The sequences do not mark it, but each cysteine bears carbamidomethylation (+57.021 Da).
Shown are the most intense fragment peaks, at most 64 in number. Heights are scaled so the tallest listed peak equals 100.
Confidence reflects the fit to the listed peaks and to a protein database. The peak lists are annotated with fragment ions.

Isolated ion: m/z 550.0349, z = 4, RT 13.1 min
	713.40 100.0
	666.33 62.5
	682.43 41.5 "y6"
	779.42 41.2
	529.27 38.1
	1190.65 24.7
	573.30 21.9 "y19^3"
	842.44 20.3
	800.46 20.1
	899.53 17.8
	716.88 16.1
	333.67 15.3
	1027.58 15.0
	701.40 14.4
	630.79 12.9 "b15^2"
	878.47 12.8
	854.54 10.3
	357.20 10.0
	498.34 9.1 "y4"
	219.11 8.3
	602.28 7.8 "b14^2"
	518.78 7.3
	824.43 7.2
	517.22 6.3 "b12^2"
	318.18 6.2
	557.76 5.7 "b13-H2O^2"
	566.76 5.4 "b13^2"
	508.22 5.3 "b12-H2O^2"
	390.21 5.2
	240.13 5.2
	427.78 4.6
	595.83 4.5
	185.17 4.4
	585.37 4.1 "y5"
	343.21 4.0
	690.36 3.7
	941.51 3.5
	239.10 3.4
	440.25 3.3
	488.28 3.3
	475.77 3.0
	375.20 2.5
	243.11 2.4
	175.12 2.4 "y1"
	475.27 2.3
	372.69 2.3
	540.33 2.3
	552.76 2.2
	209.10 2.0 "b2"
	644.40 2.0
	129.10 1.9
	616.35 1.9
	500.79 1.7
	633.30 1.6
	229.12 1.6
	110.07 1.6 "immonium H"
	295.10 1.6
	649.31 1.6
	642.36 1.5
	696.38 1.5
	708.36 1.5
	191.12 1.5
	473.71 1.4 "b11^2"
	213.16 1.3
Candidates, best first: {"HASSPGASHGGSVAGPSAPSPLLR": "fairly high, 90%"}
Modified residues: none | Mass error: +3.1 ppm | Matched intensity: 19% | Neutral mass: 2196.110 Da

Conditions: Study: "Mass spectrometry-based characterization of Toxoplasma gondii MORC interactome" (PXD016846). The study's record names Toxoplasma gondii RH and Toxoplasma gondii PRU. Recorded for this sample: genotype: HA-Flag-tagged MORC, ku80 knockout; material: parasite cell extract, affinity purified eluate gel band; treatment: anti-FLAG pull-down of MORC. The peptides result from digestion with trypsin.